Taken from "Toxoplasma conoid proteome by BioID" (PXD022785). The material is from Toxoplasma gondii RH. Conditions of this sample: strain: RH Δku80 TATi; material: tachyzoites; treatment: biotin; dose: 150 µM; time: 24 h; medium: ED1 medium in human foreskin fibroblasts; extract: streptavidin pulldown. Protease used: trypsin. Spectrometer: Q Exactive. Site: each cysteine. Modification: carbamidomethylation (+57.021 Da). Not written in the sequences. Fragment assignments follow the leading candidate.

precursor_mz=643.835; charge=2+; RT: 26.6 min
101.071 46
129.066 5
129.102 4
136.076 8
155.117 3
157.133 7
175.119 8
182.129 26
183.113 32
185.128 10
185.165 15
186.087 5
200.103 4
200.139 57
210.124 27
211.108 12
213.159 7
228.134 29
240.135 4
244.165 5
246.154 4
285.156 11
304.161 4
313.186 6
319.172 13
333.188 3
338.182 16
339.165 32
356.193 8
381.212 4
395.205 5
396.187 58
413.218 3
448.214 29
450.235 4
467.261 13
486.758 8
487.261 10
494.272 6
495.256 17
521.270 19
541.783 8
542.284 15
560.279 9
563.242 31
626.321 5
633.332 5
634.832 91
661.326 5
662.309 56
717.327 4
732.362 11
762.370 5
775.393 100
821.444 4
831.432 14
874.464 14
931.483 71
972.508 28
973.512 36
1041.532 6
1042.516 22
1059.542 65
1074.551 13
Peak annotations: a1 101.07, y1 175.12, internal QG 186.09, a2 200.14, b2-H2O 210.12, b2-NH3 211.11, b2 228.13, internal VQG 285.16, y3 319.17, b3-H2O 338.18, b3-NH3 339.17, b3 356.19, b4-H2O 395.21, b4-NH3 396.19, b4 413.22, y4 448.21, b5-H2O 494.27, b5-NH3 495.26, y10-H2O^2 521.27, y5 563.24, prec-H2O^2 634.83, y6 662.31, y7 775.39, b8-H2O 821.44, y8 874.46, y9 931.48, y10-H2O 1041.53, y10-NH3 1042.52, y10 1059.54
Call: QVQGVIVDESGR (firm)
Formula: C53H91N17O20
Share of listed intensity explained: 71%
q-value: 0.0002
Protein: Lysophospholipase, putative (BN1205_033790, B9QG70)
Residues: 849-860
Protein's organism: Toxoplasma gondii
Observed mass: 1285.655 Da
Another precursor seems to contribute: LVSGVVATQGEAR (2+, m/z 643.86): b2 213.16, y2 246.15, y5 560.28, y6 661.33, y7 732.36, y8 831.43, y11 1074.55